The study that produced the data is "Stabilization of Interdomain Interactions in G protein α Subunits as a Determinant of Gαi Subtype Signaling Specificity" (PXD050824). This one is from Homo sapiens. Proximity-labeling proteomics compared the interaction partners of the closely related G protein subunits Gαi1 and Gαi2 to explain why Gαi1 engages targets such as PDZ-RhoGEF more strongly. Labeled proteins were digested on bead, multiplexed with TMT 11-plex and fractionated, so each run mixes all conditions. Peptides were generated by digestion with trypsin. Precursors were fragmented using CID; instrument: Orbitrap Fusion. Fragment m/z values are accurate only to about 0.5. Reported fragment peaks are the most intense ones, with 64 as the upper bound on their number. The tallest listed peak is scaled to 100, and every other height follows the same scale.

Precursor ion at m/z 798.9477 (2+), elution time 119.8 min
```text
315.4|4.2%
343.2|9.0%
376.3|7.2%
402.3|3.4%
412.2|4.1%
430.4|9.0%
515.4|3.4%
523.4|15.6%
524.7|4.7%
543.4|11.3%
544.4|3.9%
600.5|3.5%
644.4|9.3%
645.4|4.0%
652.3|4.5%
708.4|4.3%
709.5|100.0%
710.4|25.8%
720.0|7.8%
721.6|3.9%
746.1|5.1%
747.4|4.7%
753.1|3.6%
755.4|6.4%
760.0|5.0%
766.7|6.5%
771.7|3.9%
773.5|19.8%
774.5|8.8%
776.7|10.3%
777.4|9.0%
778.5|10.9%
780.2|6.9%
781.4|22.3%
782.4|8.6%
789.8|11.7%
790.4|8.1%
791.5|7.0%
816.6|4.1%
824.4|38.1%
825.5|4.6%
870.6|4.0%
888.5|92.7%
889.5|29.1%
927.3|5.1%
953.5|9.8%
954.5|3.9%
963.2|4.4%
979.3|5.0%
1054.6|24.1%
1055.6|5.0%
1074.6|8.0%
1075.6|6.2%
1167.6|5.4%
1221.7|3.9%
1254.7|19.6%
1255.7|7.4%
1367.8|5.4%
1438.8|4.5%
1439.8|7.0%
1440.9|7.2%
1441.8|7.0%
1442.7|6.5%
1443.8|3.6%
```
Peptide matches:
1. (+229.16)-LSITEN(+0.98)GEFK(+229.16): almost certain
Molecular formula: C66[13C]8H119N13[15N]2O23; Theoretical neutral mass: 1595.8812 Da; Precursor mass error: -0.2 ppm; Source protein: Ras GTPase-activating protein nGAP (RASAL2, Q9UJF2); Protein positions: 1126-1135; Species: Homo sapiens; Observed mass: 1595.881 Da; Residues whose order the peaks leave open: none
Peak identities: 709.5 [y4] | 888.5 [b6] | 824.4 [y5] | 889.5 [b6 iso1] | 710.4 [y4 iso1] | 1054.6 [y7] | 773.5 [b5] | 1254.7 [y9] | 523.4 [y2] | 789.8 [parent-H2O++] | 543.4 [b3] | 953.5 [y6] | 644.4 [b4] | 343.2 [b1] | 430.4 [b2] | 774.5 [b5 iso1] | 1074.6 [b8] | 1255.7 [y9 iso1] | 376.3 [y1] | 755.4 [b5-H2O] | 1075.6 [b8 iso1] | 1167.6 [y8] | 1055.6 [y7 iso1] | 825.5 [y5 iso1] | 652.3 [y3] | 315.4 [a1] | 412.2 [b2-H2O] | 870.6 [b6-H2O] | 645.4 [b4 iso1] | 954.5 [y6 iso1] | 544.4 [b3 iso1] | 1221.7 [b9] | 402.3 [a2] | 515.4 [a3]